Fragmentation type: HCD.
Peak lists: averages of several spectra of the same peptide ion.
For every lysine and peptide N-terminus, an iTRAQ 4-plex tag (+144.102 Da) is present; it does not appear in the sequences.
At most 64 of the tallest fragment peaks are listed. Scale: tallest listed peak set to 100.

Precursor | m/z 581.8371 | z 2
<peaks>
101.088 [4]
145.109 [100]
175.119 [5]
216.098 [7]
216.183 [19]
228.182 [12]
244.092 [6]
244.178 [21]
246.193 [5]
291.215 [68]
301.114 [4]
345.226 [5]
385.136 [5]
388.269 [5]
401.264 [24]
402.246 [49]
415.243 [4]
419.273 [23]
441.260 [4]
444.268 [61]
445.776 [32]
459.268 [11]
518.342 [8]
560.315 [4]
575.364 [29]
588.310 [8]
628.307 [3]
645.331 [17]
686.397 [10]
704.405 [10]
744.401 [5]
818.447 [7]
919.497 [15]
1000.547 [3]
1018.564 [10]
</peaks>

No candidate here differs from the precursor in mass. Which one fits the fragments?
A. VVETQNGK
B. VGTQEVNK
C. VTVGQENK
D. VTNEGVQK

VTNEGVQK, choice D.

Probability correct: 0.99
Fragment matches: 291.215 is y1+, 419.273 is y2+, 518.342 is y3+, 575.364 is y4+, 704.405 is y5+, 818.447 is y6+, 919.497 is y7+, 244.178 is b1+, 345.226 is b2+, 459.268 is b3+, 588.310 is b4+, 645.331 is b5+, 744.401 is b6+, 401.264 is y2-H2O+, 402.246 is y2-NH3+, 686.397 is y5-H2O+, 441.260 is b3-H2O+, 628.307 is b5-NH3+, 216.183 is a1+, 560.315 is a4+, 216.098 is int. TN, 244.092 is int. NE, 301.114 is int. NEG, 145.109 is whole tag